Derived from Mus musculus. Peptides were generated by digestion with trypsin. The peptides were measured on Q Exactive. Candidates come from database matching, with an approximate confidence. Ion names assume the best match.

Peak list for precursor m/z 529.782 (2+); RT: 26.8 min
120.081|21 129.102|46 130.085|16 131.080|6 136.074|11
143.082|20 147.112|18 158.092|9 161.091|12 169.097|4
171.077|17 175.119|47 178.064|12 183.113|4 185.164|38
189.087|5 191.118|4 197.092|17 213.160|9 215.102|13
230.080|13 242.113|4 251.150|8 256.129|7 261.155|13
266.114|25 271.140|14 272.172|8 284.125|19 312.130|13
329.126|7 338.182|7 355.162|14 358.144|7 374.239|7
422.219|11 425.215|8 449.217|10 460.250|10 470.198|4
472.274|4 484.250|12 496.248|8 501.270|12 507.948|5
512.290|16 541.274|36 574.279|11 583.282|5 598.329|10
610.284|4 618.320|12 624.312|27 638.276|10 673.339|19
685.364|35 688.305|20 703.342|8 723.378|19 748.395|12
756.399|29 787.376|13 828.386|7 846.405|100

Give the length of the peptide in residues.
Residues: 11.

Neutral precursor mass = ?
Using (m/z − 1.00728) × 2, the mass is 1057.549 Da.

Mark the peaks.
{"y1-NH3": 158.09, "y1": 175.12, "a2": 185.16, "b2": 213.16, "y2": 272.17, "y4": 460.25, "y6": 618.32, "y9": 846.41}

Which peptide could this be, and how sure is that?
VLGGNSATSPR
Certainty: 0.98

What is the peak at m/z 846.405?
m/z 846.405, ion y9, the last 9 residues (GGNSATSPR), charge 1+.